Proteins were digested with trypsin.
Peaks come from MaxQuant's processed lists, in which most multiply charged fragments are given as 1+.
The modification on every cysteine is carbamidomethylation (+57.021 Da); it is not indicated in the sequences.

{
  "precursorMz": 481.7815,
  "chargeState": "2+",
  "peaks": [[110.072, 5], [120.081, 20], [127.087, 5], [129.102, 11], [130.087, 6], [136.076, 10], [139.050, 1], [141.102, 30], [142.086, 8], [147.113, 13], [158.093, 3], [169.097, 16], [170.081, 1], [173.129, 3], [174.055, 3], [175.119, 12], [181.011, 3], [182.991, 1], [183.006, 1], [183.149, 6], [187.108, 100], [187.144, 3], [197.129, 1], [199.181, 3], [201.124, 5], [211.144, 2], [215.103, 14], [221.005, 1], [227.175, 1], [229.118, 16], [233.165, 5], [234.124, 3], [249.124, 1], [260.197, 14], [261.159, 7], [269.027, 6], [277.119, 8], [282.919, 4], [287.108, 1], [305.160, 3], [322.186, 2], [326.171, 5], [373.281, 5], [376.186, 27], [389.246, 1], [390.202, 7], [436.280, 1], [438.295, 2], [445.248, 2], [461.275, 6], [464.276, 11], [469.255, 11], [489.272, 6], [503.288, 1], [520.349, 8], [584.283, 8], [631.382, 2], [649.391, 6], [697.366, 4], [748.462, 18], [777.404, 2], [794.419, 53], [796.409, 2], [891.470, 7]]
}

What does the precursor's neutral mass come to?
961.548 Da, from (m/z − 1.00728) × 2.

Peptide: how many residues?
Length: 8 residues.

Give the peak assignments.
m/z 147.113: y1 +K
m/z 260.197: y2 +I
m/z 373.281: y3 +L
m/z 520.349: y4 +F
m/z 649.391: y5 +E
m/z 748.462: y6 +V
m/z 215.103: b2 +DV
m/z 129.102: y1-H2O
m/z 130.087: y1-NH3
m/z 631.382: y5-H2O
m/z 187.108: a2
m/z 376.186: internal VEF
m/z 390.202: internal EFL
m/z 489.272: internal VEFL
m/z 503.288: internal EFLI
m/z 120.081: imm F

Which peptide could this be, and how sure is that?
1. DVVEFLIK (99%)